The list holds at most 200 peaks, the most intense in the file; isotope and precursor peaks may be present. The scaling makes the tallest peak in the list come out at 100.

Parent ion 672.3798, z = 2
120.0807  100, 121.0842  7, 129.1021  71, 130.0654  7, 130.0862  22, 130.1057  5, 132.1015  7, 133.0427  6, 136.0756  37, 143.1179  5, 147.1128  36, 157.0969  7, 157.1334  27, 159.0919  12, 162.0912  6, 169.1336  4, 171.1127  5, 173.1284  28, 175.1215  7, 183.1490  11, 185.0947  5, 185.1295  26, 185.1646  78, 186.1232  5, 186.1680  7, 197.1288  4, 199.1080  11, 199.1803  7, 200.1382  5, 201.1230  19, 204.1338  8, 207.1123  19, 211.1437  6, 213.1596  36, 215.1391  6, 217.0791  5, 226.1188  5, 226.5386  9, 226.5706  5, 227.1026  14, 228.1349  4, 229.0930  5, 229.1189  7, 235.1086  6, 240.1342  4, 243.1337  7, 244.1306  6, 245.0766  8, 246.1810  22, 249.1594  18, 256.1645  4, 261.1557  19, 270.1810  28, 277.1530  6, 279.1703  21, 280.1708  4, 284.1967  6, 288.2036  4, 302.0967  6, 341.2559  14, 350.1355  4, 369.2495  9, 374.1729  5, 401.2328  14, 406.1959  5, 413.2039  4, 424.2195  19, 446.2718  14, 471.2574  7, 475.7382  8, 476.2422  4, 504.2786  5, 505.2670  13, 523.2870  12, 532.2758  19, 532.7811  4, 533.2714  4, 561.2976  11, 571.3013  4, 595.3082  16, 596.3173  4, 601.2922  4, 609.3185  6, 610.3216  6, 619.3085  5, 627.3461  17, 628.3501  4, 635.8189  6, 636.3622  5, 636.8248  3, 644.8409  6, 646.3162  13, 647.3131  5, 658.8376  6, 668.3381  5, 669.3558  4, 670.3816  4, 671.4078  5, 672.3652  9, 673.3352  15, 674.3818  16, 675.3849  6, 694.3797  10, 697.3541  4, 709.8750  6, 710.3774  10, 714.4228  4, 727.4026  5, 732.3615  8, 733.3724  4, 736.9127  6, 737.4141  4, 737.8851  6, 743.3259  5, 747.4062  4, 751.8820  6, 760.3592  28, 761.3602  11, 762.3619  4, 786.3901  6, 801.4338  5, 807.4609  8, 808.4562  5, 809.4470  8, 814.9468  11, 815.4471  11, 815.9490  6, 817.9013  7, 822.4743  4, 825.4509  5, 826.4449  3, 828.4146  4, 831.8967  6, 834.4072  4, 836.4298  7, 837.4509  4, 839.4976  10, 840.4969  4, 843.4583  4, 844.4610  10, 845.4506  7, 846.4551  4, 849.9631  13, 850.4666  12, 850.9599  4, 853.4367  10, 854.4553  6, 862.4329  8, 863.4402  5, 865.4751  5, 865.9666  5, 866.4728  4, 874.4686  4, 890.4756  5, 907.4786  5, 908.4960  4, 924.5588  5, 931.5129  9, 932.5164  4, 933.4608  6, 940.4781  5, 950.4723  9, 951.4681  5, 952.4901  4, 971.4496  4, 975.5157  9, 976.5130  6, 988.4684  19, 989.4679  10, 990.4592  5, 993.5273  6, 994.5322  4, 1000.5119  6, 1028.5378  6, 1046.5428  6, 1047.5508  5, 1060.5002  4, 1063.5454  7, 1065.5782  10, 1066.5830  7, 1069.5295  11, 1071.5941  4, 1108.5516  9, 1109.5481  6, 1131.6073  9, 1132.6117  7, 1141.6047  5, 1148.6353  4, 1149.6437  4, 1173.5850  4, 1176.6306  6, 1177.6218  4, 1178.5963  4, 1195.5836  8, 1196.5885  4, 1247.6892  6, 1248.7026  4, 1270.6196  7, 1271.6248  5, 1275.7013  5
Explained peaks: [(120.0807, "imm. F"), (121.0842, "imm. F isotope"), (132.1015, "y1+"), (185.1646, "a2+"), (186.1680, "a2+ isotope"), (213.1596, "b2+"), (256.1645, "int VGV"), (270.1810, "b3+"), (279.1703, "y2+"), (280.1708, "y2+ isotope"), (341.2559, "a4+"), (369.2495, "b4+"), (374.1729, "int PEF"), (471.2574, "int IDKN"), (505.2670, "y4+"), (601.2922, "y5-H2O+"), (619.3085, "y5+"), (747.4062, "y6+"), (822.4743, "b8-NH3+"), (839.4976, "b8+"), (840.4969, "b8+ isotope"), (862.4329, "y7+"), (863.4402, "y7+ isotope"), (975.5157, "y8+"), (976.5130, "y8+ isotope"), (1131.6073, "y10+"), (1132.6117, "y10+ isotope")]
Suggested sequence: LVGVIDKNPEFI - medium, 75%

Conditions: Origin (species): Fervidobacterium pennivorans DSM 9078. Peptides were produced with trypsin as the protease. The instrument used was Orbitrap Exploris 480.